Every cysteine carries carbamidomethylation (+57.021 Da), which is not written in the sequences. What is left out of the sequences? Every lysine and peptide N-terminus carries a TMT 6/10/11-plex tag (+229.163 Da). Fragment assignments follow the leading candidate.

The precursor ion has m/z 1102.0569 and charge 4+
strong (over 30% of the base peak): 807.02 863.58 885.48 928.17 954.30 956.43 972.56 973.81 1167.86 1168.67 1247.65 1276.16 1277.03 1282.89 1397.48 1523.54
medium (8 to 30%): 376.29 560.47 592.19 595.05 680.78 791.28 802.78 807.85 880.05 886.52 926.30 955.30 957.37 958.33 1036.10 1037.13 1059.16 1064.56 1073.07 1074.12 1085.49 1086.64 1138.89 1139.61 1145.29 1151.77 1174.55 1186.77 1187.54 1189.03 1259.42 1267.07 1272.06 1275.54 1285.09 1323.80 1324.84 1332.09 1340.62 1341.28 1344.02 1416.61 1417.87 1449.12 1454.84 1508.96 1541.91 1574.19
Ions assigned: 376.29 y1 +K, 560.47 y3 +LA, 885.48 y6 +PLD, 972.56 y7 +S, 1186.77 y9 +TI, 1323.80 y10 +H, 1036.10 y17^2, 1247.65 y21^2, 1276.16 y22^2 +G, 1340.62 y23^2 +E, 592.19 b3 +CSD, 791.28 b6 +AAG, 954.30 b7 +Y, 1259.42 b10 +PHA, 680.78 b11^2 +T, 807.02 b13^2 +HD, 863.58 b14^2 +L, 928.17 b15^2 +E, 956.43 b16^2 +G, 1167.86 b20^2, 1449.12 b25^2, 886.52 y6+i, 955.30 b7+i, 1324.84 y10+i
Sequence: CSDAAGYPHATHDLEGPPLDAYSIQGQHTISPLDLAK as its M+1 isotope, 85% or something unlisted, 15%
Modifications: only the fixed ones | Elemental formula: C188[13C]8H301N49[15N]2O62S | Calculated mass: 4403.1898 Da | Matched intensity: 51% | Cleavages seen: 17 of 36 | Observed mass: 4404.198 Da (M+1 peak) | Order not shown by the fragments: C1-D3, A4-G6, P8-A10, H12-D13, P17-D20, A21-Q25, G26-Q27, T29-I30, P32-D34, L35-A36

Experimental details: This sample is of Mus musculus origin. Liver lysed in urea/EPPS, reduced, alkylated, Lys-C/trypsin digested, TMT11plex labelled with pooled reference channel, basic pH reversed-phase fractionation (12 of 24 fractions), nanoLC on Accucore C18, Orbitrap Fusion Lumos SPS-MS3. Conditions of this sample: material: liver; strain: Collaborative Cross inbred strains (mixed); mixed: 10 Collaborative Cross mice of both sexes plus pooled reference channel. Proteins were proteolysed with trypsin. Spectra were recorded on Orbitrap Fusion Lumos using CID fragmentation. Low-resolution MS/MS; allow 0.5 m/z on fragment masses.